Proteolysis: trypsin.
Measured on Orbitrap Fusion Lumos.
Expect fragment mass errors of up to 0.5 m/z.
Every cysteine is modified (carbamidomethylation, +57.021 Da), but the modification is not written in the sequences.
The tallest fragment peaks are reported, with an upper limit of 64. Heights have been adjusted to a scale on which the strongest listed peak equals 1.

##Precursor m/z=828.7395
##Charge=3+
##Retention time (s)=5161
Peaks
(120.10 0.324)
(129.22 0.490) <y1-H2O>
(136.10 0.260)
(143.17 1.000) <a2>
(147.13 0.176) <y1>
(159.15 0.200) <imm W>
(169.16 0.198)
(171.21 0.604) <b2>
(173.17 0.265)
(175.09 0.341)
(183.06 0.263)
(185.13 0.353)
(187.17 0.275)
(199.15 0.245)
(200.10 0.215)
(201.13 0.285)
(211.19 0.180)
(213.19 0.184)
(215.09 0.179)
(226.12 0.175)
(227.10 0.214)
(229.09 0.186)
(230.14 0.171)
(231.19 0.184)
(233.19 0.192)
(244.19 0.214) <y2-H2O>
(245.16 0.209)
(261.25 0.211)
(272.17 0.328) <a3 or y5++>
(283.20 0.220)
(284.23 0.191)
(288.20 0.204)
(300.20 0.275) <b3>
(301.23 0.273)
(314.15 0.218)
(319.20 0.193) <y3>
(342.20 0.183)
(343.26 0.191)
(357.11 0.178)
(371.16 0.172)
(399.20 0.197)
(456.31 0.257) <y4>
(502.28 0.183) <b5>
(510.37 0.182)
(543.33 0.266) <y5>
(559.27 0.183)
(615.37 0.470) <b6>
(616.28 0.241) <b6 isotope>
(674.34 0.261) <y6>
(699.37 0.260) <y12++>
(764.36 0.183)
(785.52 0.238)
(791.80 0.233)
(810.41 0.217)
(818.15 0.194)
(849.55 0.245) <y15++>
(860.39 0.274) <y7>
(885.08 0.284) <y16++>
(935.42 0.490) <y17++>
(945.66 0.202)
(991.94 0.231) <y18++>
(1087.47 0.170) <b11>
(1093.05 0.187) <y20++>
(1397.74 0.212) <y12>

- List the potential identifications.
  GIEDSLTADGKPLLDVWMSHGDK
Estimated confidence: confident
Runners-up: none

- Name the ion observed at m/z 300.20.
  m/z 300.20, ion b3, the first 3 residues (GIE), charge 1+.